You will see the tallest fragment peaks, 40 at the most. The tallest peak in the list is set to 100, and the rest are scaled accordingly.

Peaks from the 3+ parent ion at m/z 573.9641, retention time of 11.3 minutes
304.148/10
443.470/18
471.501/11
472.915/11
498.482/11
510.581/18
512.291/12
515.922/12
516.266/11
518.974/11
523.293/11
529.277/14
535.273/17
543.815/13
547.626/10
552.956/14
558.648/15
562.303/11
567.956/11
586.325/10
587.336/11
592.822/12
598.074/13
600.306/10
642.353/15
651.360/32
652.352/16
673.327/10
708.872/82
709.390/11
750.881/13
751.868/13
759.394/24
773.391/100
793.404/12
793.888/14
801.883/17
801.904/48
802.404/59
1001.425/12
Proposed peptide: DKGDKKTITVSQDEGV
Confidence in the match: 90%
Next best: none
Molecular formula: C71H122N20O29
Error: +1.1 ppm
Matched intensity: 51%
Backbone bonds with an ion: 6 of 15
Measured neutral mass: 1718.870 Da
Peak identities:
y3	304.148
b10^2	543.815
prec-18^3	567.956
b11^2	587.336
b12-18^2	642.353
b12^2	651.360
b13^2	708.872
b14^2	773.391
b15-17^2	793.404
b15^2	801.904
b15^2 M+1	802.404

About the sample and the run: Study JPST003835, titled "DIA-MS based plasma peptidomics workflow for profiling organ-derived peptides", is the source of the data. Species: Mus musculus. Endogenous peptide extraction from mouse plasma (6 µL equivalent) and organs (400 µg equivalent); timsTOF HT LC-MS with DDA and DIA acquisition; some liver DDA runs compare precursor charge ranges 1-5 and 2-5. Sample details: material: liver; extract: endogenous peptide extract. No digest: the peptides were measured without adding a protease. These spectra were measured on timsTOF HT.